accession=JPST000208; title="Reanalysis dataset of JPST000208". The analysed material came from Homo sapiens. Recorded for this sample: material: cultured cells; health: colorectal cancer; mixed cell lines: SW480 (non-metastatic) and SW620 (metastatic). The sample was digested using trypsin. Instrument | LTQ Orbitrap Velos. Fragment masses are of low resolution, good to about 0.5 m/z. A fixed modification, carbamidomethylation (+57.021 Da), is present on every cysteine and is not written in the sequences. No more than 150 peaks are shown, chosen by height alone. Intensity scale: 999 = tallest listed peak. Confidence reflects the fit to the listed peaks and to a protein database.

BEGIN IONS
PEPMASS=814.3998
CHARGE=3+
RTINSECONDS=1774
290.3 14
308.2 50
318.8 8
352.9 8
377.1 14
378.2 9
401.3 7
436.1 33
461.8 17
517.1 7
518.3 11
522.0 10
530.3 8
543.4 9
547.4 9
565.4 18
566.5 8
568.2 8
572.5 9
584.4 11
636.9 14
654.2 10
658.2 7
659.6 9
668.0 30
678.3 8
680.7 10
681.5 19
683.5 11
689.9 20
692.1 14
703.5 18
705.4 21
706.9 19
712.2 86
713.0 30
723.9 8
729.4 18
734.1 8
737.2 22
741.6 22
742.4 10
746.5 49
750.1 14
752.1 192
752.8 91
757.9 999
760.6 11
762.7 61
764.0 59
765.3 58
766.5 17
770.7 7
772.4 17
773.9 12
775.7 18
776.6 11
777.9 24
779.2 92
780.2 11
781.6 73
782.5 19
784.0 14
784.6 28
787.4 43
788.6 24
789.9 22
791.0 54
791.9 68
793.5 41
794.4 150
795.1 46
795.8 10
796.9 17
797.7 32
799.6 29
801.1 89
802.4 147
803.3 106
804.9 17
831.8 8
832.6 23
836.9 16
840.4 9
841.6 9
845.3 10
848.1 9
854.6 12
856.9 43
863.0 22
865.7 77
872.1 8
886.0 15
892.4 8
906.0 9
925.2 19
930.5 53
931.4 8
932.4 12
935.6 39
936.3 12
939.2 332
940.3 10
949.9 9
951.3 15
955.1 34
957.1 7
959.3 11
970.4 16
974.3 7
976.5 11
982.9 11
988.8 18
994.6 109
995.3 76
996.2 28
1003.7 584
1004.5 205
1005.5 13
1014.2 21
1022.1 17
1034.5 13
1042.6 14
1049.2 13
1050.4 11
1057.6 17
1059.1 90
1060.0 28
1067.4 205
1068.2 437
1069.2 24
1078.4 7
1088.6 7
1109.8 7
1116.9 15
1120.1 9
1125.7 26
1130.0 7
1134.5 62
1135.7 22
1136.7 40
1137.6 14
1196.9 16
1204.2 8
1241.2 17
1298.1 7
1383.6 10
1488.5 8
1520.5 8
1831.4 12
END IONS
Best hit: AVHKEFQQNNWHAVGCGFRR 99%
Mods: only the fixed ones
Calculated monoisotopic mass: 2440.1719 Da
Precursor error: +2.3 ppm
Bond coverage: 8 of 19
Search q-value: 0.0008
Protein match: Methionine adenosyltransferase 2 subunit beta (MAT2B, Q9NZL9)
Protein positions: 43-62
Organism: Homo sapiens
Observed mass: 2440.178 Da
Marked peaks:
- b3, 308.2
- b4, 436.1
- b6, 712.2
- b6 M+1, 713.0
- y12++, 737.2
- y6, 752.1
- y18+++, 757.9
- y13++, 801.1
- y15++, 939.2
- y16-H2O++, 994.6
- y16++, 1003.7
- y17++, 1067.4